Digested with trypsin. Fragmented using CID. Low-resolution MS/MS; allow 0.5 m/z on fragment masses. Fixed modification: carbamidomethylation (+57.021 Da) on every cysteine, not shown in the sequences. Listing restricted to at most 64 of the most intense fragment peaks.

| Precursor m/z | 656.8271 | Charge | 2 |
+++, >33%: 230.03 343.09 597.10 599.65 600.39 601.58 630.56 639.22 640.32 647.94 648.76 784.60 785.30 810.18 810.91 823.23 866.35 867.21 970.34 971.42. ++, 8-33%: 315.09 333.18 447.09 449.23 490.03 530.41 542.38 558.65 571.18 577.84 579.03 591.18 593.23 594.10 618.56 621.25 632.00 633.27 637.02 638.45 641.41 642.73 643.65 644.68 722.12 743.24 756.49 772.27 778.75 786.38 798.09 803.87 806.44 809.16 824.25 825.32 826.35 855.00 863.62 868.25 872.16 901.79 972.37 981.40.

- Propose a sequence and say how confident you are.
  DNIFTEFLGEK [very strong, 99%]

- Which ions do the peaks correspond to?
  b2	230.03
a3 or y3-H2O	315.09
y3	333.18
b3	343.09
b4	490.03
y9²⁺	542.38
b5	591.18
y5	593.23
precursor-H2O²⁺	647.94
y6	722.12
y7	823.23
y7 iso1	824.25
b7	867.21
b7 iso1	868.25
y8	970.34
y8 iso1	971.42

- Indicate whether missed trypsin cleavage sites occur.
  Zero.

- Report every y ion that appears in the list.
  y3, y5, y6, y7, y8 and y9.